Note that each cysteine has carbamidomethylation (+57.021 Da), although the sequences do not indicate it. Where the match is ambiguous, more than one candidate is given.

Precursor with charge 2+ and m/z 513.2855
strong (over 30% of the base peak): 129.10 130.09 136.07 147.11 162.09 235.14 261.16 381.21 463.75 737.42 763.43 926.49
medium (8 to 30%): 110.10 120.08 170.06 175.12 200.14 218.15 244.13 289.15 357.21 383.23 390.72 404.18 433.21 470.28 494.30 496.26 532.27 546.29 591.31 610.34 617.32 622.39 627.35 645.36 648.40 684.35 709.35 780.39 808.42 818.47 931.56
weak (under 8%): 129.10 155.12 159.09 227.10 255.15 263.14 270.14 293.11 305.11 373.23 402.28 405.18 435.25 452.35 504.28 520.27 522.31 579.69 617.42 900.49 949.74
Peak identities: none made
Sequence: no reliable match
Measured neutral mass: 1024.556 Da

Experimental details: Biological source: Flavobacterium johnsoniae UW101. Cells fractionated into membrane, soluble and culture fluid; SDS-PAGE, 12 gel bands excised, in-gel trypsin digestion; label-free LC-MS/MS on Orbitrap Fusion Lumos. The sample: strain: UW101; extract: SDS-PAGE gel bands, trypsin digest. Proteins were cut into peptides with trypsin. Instrument used: Orbitrap Fusion Lumos.